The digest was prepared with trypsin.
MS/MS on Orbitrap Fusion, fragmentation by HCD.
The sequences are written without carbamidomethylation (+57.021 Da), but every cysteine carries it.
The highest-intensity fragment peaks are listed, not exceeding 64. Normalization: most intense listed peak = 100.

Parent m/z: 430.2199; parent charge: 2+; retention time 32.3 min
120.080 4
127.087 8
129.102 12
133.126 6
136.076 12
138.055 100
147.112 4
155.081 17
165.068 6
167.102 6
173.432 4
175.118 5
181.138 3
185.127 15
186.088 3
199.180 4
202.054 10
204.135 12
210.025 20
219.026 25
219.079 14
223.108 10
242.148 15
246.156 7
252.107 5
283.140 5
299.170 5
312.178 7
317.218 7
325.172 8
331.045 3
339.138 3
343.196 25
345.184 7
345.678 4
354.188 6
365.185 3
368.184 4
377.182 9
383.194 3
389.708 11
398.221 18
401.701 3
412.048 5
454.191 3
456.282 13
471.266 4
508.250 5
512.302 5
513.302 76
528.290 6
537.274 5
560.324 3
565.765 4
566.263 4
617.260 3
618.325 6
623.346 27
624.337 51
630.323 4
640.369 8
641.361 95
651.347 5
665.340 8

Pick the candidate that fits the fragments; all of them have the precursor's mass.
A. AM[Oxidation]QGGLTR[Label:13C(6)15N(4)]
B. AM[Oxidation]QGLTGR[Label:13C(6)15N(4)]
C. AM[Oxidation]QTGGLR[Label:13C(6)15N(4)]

The answer is AM[Oxidation]QGLTGR[Label:13C(6)15N(4)], option B.

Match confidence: very high, 99%
Ion assignments: 155.081 [b2-CH4SO], 185.127 [y1], 186.088 [internal QG], 219.079 [b2], 242.148 [y2], 283.140 [b3-CH4SO], 299.170 [internal QGL], 312.178 [y6-H2O^2], 343.196 [y3], 398.221 [parent-CH4SO^2], 456.282 [y4], 513.302 [y5], 623.346 [y6-H2O], 624.337 [y6-NH3], 641.361 [y6]